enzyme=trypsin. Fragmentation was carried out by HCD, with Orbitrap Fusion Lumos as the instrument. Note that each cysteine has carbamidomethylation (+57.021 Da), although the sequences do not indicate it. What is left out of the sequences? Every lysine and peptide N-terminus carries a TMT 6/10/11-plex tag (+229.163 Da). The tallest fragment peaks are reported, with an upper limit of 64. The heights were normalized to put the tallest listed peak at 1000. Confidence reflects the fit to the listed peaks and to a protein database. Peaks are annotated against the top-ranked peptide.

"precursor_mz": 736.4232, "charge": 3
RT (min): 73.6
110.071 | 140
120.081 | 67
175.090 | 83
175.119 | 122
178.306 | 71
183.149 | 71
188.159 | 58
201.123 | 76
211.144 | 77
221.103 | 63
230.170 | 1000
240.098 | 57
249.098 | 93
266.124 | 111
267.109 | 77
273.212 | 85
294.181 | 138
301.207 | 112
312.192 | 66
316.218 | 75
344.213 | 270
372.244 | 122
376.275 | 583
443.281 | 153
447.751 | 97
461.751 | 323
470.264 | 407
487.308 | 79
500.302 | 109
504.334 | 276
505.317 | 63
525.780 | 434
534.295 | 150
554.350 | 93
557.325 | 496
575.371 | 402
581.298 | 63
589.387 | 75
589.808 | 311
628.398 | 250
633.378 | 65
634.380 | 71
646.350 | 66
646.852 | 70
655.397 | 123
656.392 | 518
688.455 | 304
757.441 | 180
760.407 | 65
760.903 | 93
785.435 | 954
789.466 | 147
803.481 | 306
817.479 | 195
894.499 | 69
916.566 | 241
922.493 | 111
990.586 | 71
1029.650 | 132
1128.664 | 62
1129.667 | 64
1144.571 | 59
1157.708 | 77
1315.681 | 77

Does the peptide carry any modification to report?
Nope.

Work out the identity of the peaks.
110.07 immonium H, 230.17 tag ion, 249.10 internal-EH-18, 266.12 internal-HQ, 267.11 internal-EH, 273.21 a1, 301.21 b1, 372.24 b2, 376.28 y1, 443.28 b3, 461.75 b8^2+, 470.26 internal-QLLD, 487.31 y2-17, 500.30 b4, 504.33 y2, 525.78 b9^2+, 557.33 b5, 575.37 y3, 581.30 b10-17^2+, 589.81 b10^2+, 628.40 a6, 634.38 y9-18^2+, 646.35 b11^2+, 646.85 b11^2+ isotope, 656.39 b6, 688.46 y4, 757.44 a7, 760.41 b13^2+, 760.90 b13^2+ isotope, 785.44 b7, 803.48 y5, 894.50 a8, 916.57 y6, 922.49 b8, 1029.65 y7, 1157.71 y8

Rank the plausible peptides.
- AAAGGVEHQQLLDLAQK, 0.99

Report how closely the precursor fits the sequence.
Compared with the calculated m/z (736.4231), the error amounts to +0.1 ppm.